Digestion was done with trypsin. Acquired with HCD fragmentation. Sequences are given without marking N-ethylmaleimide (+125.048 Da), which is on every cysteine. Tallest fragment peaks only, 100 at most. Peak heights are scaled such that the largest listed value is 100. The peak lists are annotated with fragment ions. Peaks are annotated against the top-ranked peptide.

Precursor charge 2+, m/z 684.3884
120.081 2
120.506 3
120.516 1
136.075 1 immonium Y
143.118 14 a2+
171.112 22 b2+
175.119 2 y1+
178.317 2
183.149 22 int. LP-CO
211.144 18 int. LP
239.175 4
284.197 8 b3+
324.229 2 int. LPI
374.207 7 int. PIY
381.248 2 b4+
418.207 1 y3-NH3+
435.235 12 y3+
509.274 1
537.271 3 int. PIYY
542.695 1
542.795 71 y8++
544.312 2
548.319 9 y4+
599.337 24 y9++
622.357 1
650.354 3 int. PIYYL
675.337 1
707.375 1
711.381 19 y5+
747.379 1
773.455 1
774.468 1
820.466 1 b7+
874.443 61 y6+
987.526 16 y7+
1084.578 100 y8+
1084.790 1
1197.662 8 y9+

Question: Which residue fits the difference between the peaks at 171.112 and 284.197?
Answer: The spacing comes out at 113.085. That corresponds to leucine or isoleucine (L/I), residue mass 113.084.

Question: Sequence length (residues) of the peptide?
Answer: A total of 11 residues.

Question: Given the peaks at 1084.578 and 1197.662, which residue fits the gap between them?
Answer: Observed 113.084, residue mass 113.084, matched to leucine or isoleucine (L/I).

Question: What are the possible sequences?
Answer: AVLPIYYLPYR
Estimated probability: 99%
Alternative assignments: nothing close

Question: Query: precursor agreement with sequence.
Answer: We calculate m/z 684.3897, so the error is -1.9 ppm.

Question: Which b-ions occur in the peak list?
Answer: b2, b3, b4 and b7.

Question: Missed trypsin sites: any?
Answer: Count: 0.